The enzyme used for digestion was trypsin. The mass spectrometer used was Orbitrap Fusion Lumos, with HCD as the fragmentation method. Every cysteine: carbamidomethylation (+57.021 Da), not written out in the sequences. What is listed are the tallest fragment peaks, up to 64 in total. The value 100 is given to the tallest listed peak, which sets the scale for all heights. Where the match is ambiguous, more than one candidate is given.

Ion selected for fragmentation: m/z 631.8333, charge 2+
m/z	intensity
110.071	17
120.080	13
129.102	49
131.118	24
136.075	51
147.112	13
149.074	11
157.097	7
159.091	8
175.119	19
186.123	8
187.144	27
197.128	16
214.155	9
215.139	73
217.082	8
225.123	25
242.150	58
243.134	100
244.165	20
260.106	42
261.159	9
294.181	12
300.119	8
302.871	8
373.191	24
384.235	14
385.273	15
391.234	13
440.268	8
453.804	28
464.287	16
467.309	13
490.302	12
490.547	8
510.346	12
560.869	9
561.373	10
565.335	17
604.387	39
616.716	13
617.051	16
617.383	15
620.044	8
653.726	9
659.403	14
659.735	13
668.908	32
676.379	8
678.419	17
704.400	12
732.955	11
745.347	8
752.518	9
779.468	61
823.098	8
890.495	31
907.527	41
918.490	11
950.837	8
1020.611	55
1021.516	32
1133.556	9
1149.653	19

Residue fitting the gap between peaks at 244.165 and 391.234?
The step is 147.069; phenylalanine (F) has residue mass 147.068 and matches it.

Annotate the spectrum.
F immonium = 120.08, y1-18 = 129.10, y1 = 147.11, W immonium = 159.09, a2 = 214.16, b2-17 = 225.12, b2 = 242.15, y2 = 244.17, b3 = 373.19, y3 = 391.23, y4 = 490.30, y6 = 704.40, y8 = 1021.52

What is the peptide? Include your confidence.
LQMWVDVFPK
Certainty: firm
Runners-up: none

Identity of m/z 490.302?
Peak at m/z 490.302, assigned y4: the last 4 residues (VFPK), charge 1+.